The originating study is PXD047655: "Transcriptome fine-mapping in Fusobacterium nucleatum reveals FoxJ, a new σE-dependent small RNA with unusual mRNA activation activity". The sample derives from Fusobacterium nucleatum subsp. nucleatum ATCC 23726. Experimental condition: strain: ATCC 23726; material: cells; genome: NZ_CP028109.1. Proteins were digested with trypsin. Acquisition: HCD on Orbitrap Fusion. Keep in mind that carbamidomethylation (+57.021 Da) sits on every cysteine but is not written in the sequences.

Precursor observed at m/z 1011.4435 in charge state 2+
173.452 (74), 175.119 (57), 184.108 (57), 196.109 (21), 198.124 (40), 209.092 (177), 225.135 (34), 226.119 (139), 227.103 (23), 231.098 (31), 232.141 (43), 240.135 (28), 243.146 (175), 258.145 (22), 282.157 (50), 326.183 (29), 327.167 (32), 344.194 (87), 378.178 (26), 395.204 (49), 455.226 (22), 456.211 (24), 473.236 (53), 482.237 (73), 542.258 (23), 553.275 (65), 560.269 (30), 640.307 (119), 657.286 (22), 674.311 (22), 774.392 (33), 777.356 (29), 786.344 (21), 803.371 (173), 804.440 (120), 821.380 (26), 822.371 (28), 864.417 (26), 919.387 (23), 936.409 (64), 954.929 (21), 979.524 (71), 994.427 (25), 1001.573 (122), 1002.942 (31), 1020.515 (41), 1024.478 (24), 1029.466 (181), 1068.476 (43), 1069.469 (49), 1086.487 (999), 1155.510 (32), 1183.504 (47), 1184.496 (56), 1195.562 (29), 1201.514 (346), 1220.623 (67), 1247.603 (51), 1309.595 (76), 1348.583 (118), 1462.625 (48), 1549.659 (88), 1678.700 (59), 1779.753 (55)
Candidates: {"NKTESNFN[Deamidated]GPEYSASYGR": 0.99}
PTMs: deamidation on N8
Calculated mass: 2020.8763 Da
Error: -1.9 ppm
Backbone bonds with an ion: 15 of 17
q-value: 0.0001
Protein: Outer membrane autotransporter barrel domain protein (HMPREF0397_1639, D5REK4)
Location: 115-132
Taxon: Fusobacterium nucleatum
Precursor neutral mass: 2020.872 Da
Peaks accounted for: 175.119 y1+, 232.141 y2+, 395.204 y3+, 482.237 y4+, 553.275 y5+, 640.307 y6+, 803.371 y7+, 1029.466 y9+, 1086.487 y10+, 1201.514 y11+, 1348.583 y12+, 1462.625 y13+, 1549.659 y14+, 1678.700 y15+, 1779.753 y16+, 243.146 b2+, 344.194 b3+, 473.236 b4+, 560.269 b5+, 674.311 b6+, 821.380 b7+, 936.409 b8+, 378.178 y3-NH3+, 786.344 y7-NH3+, 1068.476 y10-H2O+, 1069.469 y10-NH3+, 1183.504 y11-H2O+, 1184.496 y11-NH3+, 225.135 b2-H2O+, 226.119 b2-NH3+, 326.183 b3-H2O+, 327.167 b3-NH3+, 455.226 b4-H2O+, 456.211 b4-NH3+, 542.258 b5-H2O+, 657.286 b6-NH3+, 919.387 b8-NH3+, 1002.942 precursor-NH3++, 209.092 int. PE-H2O, 227.103 int. PE, 231.098 int. TE